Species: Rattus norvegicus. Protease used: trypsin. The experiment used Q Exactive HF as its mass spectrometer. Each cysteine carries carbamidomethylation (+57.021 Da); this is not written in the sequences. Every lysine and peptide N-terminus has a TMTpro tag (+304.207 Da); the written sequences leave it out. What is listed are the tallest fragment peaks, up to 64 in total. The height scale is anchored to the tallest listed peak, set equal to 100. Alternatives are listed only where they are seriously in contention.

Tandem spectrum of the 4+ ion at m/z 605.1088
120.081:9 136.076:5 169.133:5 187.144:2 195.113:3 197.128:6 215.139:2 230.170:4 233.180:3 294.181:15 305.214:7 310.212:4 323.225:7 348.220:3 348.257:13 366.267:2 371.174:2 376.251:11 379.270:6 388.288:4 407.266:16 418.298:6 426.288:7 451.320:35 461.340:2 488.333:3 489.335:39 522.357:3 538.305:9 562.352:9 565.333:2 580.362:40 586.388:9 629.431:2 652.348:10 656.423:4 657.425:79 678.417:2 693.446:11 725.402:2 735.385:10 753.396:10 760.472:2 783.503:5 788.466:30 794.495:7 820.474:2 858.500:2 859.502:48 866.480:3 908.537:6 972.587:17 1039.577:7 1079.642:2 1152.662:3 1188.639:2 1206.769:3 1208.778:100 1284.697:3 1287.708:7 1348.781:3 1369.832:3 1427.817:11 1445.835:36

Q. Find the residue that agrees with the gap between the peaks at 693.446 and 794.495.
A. The gap is 101.049, which matches threonine (T), residue mass 101.048.

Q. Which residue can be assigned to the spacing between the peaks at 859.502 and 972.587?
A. The residue matching the gap of 113.085 is leucine or isoleucine (L/I), residue mass 113.084.

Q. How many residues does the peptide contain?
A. Its length is 17 residues.

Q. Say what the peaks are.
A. internal-PV-CO 169.13, internal-TL-CO 187.14, internal-PP 195.11, internal-PV 197.13, internal-TL 215.14, internal-PPV 294.18, whole tag 305.21, internal-PVI 310.21, a1 348.26, internal-PAMA 371.17, b1 376.25, internal-IPPV 407.27, y1 451.32, a2 461.34, b2 489.34, internal-PPVIM 538.31, y2-H2O 562.35, y2 580.36, b3 586.39, a4 629.43, internal-PPVIMN 652.35, b4 657.43, y3 693.45, a5 760.47, b5 788.47, y4 794.50, b6 859.50, y5 908.54, b7 972.59, y6 1039.58, y7 1152.66, y9 1348.78, y10-H2O 1427.82, y10 1445.84

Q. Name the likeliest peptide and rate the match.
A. AIPAMAIPPVIMNTLEK (firm)